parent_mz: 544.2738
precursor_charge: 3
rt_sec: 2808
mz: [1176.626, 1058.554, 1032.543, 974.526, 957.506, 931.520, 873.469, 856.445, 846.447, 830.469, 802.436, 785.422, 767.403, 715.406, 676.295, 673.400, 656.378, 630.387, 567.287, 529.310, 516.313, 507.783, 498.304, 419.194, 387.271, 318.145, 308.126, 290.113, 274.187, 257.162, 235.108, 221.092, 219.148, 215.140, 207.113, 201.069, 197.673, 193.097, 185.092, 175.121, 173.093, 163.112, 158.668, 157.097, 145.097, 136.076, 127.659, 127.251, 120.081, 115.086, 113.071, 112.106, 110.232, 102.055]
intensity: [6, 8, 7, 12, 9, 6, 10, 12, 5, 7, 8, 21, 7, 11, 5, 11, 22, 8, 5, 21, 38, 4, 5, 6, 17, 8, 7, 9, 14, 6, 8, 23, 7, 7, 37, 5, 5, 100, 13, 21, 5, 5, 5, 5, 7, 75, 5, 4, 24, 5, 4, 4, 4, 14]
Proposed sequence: GYSFTTTAER[+0.9840]EIVR (prob. 90%)
Modifications: citrullination on R10 | Elemental formula: C71H111N19O25 | Theoretical neutral mass: 1629.7999 Da | Precursor mass error: -0.2 ppm | Intensity explained: 75% | Bonds covered: 11 of 13 | Neutral mass: 1629.800 Da | Order not fixed by the main ion series: G1-Y2
Fragment matches:
* 102.055 = immonium E
* 120.081 = immonium F
* 136.076 = immonium Y
* 145.097 = internal TA-CO
* 173.093 = internal TA
* 175.121 = y1
* 193.097 = a2
* 207.113 = internal SF-CO
* 221.092 = b2
* 235.108 = internal SF
* 257.162 = y2-NH3
* 274.187 = y2
* 290.113 = b3-H2O
* 308.126 = b3
* 387.271 = y3
* 498.304 = y4-H2O
* 516.313 = y4
* 656.378 = y5-NH3
* 673.400 = y5
* 785.422 = y6-NH3
* 802.436 = y6
* 856.445 = y7-NH3
* 873.469 = y7
* 957.506 = y8-NH3
* 974.526 = y8
* 1058.554 = y9-NH3
* 1176.626 = y10

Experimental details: The proteins were cleaved with trypsin. Acquired on Q Exactive with HCD.